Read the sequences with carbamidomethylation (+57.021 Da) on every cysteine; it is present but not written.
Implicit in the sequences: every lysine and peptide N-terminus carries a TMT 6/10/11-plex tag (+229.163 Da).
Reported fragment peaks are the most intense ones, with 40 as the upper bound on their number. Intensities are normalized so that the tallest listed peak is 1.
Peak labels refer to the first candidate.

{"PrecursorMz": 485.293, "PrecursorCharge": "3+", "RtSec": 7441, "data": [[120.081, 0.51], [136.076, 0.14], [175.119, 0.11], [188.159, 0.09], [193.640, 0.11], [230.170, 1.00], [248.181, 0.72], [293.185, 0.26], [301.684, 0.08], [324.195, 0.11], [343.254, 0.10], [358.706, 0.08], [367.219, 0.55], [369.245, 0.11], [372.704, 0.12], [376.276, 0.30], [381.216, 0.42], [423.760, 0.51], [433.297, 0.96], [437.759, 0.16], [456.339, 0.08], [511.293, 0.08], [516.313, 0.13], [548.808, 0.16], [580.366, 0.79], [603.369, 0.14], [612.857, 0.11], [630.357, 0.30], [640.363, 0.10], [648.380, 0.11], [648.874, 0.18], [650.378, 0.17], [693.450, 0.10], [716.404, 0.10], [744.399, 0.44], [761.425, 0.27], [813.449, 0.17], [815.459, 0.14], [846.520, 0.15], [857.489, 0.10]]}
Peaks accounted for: 376.276: y1, 433.297: y2, 580.366: y3, 693.450: y4, 193.640: b1^2, 324.195: b3^2, 761.425: b4, 381.216: b4^2, 437.759: b5^2, 511.293: b6^2, 516.313: b2-17, 630.357: b3-17, 744.399: b4-17, 372.704: b4-17^2, 857.489: b5-17, 120.081: imm. F, 230.170: intact tag
Plausible peptides:
1. RFNNLFGK | 0.99
Mods: only the fixed ones
Chemical formula: C62[13C]8H110N16[15N]2O15
Theoretical neutral mass: 1452.8607 Da
Share of listed intensity explained: 57%
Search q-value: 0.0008
Source protein: Adhesion G protein-coupled receptor F5 (ADGRF5, Q8IZF2)
Location: 1312-1319
Protein's organism: Homo sapiens

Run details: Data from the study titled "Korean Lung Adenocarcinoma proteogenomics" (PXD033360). The sample analysed here came from Homo sapiens. Recorded for this sample: material: lung tissue; clinical group: never-smoker lung adenocarcinoma without EGFR or ALK alteration; extract: tryptic peptides, high-pH reversed-phase fraction, global proteome; fraction: 5. The protease here was trypsin. Peptides were fragmented with HCD and the spectra were recorded on Q Exactive.